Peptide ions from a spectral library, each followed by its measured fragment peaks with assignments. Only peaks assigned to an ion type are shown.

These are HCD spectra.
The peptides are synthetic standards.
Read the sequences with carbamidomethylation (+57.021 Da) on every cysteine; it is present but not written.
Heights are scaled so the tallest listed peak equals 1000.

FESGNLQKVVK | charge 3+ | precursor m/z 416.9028
120.081 ; intensité 1000 (imm F)
486.796 ; intensité 833 (y9^2+)
249.123 ; intensité 520 (a2)
542.312 ; intensité 292 (y10-H2O^2+)
551.317 ; intensité 263 (y10^2+)
147.113 ; intensité 239 (y1)
277.118 ; intensité 168 (b2)
246.181 ; intensité 123 (y2)
443.280 ; intensité 122 (y8^2+)
129.102 ; intensité 120 (y1-H2O)
601.402 ; intensité 107 (y5)
130.086 ; intensité 98 (y1-NH3)
714.491 ; intensité 82 (y6)
478.282 ; intensité 79 (y9-NH3^2+)
259.105 ; intensité 79 (b2-H2O)
473.345 ; intensité 79 (y4)
414.770 ; intensité 77 (y7^2+)
345.249 ; intensité 52 (y3)
885.555 ; intensité 40 (y8)
584.380 ; intensité 40 (y5-NH3)
828.522 ; intensité 35 (y7)
410.901 ; intensité 30 (prec-H2O^3+)
477.794 ; intensité 30 (y9-H2O^2+)
145.061 ; intensité 29 (int SG)
372.189 ; intensité 28 (int SGNL)
411.230 ; intensité 24 (prec-NH3^3+)
868.525 ; intensité 20 (y8-NH3)
Posterior probability: 0.99

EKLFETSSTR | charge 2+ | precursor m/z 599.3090
827.389 ; intensité 1000 (y7)
240.134 ; intensité 978 (b2-H2O)
940.473 ; intensité 880 (y8)
680.320 ; intensité 497 (y6)
551.278 ; intensité 415 (y5)
371.228 ; intensité 268 (b3)
175.119 ; intensité 198 (y1)
258.144 ; intensité 193 (b2)
353.218 ; intensité 186 (b3-H2O)
450.230 ; intensité 125 (y4)
534.786 ; intensité 71 (y9^2+)
233.165 ; intensité 67 (int LF-CO)
662.307 ; intensité 65 (y6-H2O)
120.081 ; intensité 56 (imm F)
809.374 ; intensité 55 (y7-H2O)
158.094 ; intensité 50 (y1-NH3)
259.143 ; intensité 49 (y2-NH3)
346.175 ; intensité 48 (y3-NH3)
363.202 ; intensité 46 (y3)
261.160 ; intensité 43 (int LF)
590.306 ; intensité 40 (prec-H2O^2+)
277.118 ; intensité 35 (int FE)
276.166 ; intensité 33 (y2)
433.204 ; intensité 30 (y4-NH3)
923.454 ; intensité 30 (y8-NH3)
Posterior probability: 0.99

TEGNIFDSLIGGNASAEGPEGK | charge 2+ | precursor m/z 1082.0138
487.251 ; intensité 1000 (y5)
231.097 ; intensité 407 (b2)
430.230 ; intensité 371 (y4)
402.162 ; intensité 310 (b4)
616.294 ; intensité 291 (y6)
1073.488 ; intensité 289 (y12)
204.134 ; intensité 279 (y2)
687.332 ; intensité 216 (y7)
203.103 ; intensité 199 (a2)
774.363 ; intensité 194 (y8)
598.283 ; intensité 163 (y6-H2O)
515.247 ; intensité 152 (b5)
469.241 ; intensité 146 (y5-H2O)
470.228 ; intensité 145 (y5-NH3)
284.124 ; intensité 142 (int EGP)
288.119 ; intensité 125 (b3)
172.072 ; intensité 118 (int GN)
285.156 ; intensité 112 (int GNI)
498.225 ; intensité 109 (b5-NH3)
1186.571 ; intensité 109 (y13)
301.114 ; intensité 106 (int EGN)
384.151 ; intensité 103 (b4-H2O)
845.401 ; intensité 102 (y9)
283.104 ; intensité 87 (int EGN-H2O)
227.103 ; intensité 83 (int PE)
1016.469 ; intensité 75 (y11)
385.133 ; intensité 75 (b4-NH3)
497.235 ; intensité 71 (b5-H2O)
200.139 ; intensité 69 (int NI-CO)
315.167 ; intensité 66 (y3-H2O)
412.221 ; intensité 62 (y4-H2O)
300.130 ; intensité 59 (int GGNA)
374.168 ; intensité 57 (a4)
350.135 ; intensité 57 (int FDS)
959.450 ; intensité 55 (y10)
155.081 ; intensité 54 (int GP)
129.102 ; intensité 52 (y1-H2O)
186.124 ; intensité 51 (y2-H2O)
270.109 ; intensité 48 (b3-H2O)
341.146 ; intensité 48 (int GPEG)
332.124 ; intensité 47 (int FDS-H2O)
266.114 ; intensité 46 (int EGP-H2O)
120.081 ; intensité 44 (imm F)
127.087 ; intensité 42 (int GP-CO)
187.071 ; intensité 41 (int EG)
463.220 ; intensité 40 (int IFDS)
228.134 ; intensité 39 (int NI)
1055.477 ; intensité 38 (y12-H2O)
Posterior probability: 0.99

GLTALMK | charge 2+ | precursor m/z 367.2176
143.118 ; intensité 1000 (a2)
563.322 ; intensité 856 (y5)
358.212 ; intensité 263 (prec-H2O^2+)
278.153 ; intensité 251 (y2)
286.176 ; intensité 234 (int LTA)
171.113 ; intensité 208 (b2)
462.274 ; intensité 200 (y4)
391.237 ; intensité 185 (y3)
147.113 ; intensité 153 (y1)
129.102 ; intensité 81 (y1-H2O)
173.092 ; intensité 78 (int TA)
438.272 ; intensité 59 (b5-H2O)
130.086 ; intensité 57 (y1-NH3)
325.186 ; intensité 47 (b4-H2O)
329.701 ; intensité 44 (y6-H2O^2+)
273.159 ; intensité 34 (y5-H2O^2+)
272.161 ; intensité 32 (b3)
145.097 ; intensité 32 (int TA-CO)
569.312 ; intensité 31 (b6-H2O)
282.165 ; intensité 30 (y5^2+)
260.142 ; intensité 30 (y2-H2O)
417.217 ; intensité 29 (int TALM)
545.311 ; intensité 25 (y5-H2O)
254.150 ; intensité 25 (b3-H2O)
185.128 ; intensité 16 (int AL)
268.165 ; intensité 13 (int LTA-H2O)
155.082 ; intensité 12 (int TA-H2O)
Posterior probability: 0.99

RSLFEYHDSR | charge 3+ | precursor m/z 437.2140
262.151 ; intensité 1000 (y2)
633.335 ; intensité 913 (b5)
257.622 ; intensité 737 (y4^2+)
377.178 ; intensité 609 (y3)
136.076 ; intensité 607 (imm Y)
514.237 ; intensité 543 (y4)
110.071 ; intensité 499 (imm H)
504.293 ; intensité 469 (b4)
357.224 ; intensité 379 (b3)
605.341 ; intensité 317 (a5)
120.081 ; intensité 301 (imm F)
796.399 ; intensité 274 (b6)
339.153 ; intensité 243 (y5^2+)
677.300 ; intensité 221 (y5)
768.403 ; intensité 194 (a6)
476.298 ; intensité 167 (a4)
431.542 ; intensité 103 (prec-NH3^3+)
329.229 ; intensité 102 (a3)
431.212 ; intensité 99 (prec-H2O^3+)
253.093 ; intensité 97 (int HD)
175.119 ; intensité 92 (y1)
524.747 ; intensité 82 (b8^2+)
806.343 ; intensité 81 (y6)
301.130 ; intensité 79 (int YH)
616.308 ; intensité 76 (b5-NH3)
244.140 ; intensité 60 (b2)
394.668 ; intensité 45 (y6-H2O^2+)
273.134 ; intensité 40 (int YH-CO)
788.333 ; intensité 39 (y6-H2O)
497.210 ; intensité 39 (y4-NH3)
245.124 ; intensité 36 (y2-NH3)
112.087 ; intensité 36 (imm R-NH3)
487.268 ; intensité 35 (b4-NH3)
158.092 ; intensité 34 (y1-NH3)
416.155 ; intensité 31 (int YHD)
360.149 ; intensité 30 (y3-NH3)
577.266 ; intensité 30 (y9^2+)
330.640 ; intensité 29 (y5-NH3^2+)
227.114 ; intensité 28 (b2-NH3)
359.169 ; intensité 28 (y3-H2O)
467.232 ; intensité 28 (b7^2+)
157.108 ; intensité 27 (y1-H2O)
277.118 ; intensité 26 (int FE)
340.196 ; intensité 23 (b3-NH3)
779.378 ; intensité 23 (b6-NH3)
615.322 ; intensité 19 (b5-H2O)
477.212 ; intensité 19 (y7^2+)
778.388 ; intensité 19 (b6-H2O)
496.224 ; intensité 16 (y4-H2O)
660.273 ; intensité 15 (y5-NH3)
Posterior probability: 0.99

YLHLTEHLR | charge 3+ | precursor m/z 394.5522
453.251 ; intensité 1000 (y7^2+)
136.076 ; intensité 913 (imm Y)
655.352 ; intensité 576 (y5)
302.503 ; intensité 564 (y7^3+)
249.160 ; intensité 539 (a2)
251.150 ; intensité 446 (int LH)
768.436 ; intensité 427 (y6)
110.071 ; intensité 411 (imm H)
223.155 ; intensité 280 (int LH-CO)
425.262 ; intensité 220 (y3)
175.119 ; intensité 191 (y1)
340.197 ; intensité 187 (y8^3+)
288.203 ; intensité 178 (y2)
444.245 ; intensité 175 (y7-H2O^2+)
509.793 ; intensité 172 (y8^2+)
384.723 ; intensité 151 (y6^2+)
388.878 ; intensité 149 (prec-NH3^3+)
554.305 ; intensité 143 (y4)
213.135 ; intensité 115 (y3^2+)
414.213 ; intensité 94 (b3)
328.179 ; intensité 89 (y5^2+)
444.741 ; intensité 86 (y7-NH3^2+)
277.155 ; intensité 59 (b2)
388.553 ; intensité 57 (prec-H2O^3+)
364.235 ; intensité 50 (int LHL)
481.242 ; intensité 43 (int HLTE)
215.139 ; intensité 42 (int LT)
386.220 ; intensité 39 (a3)
Posterior probability: 0.99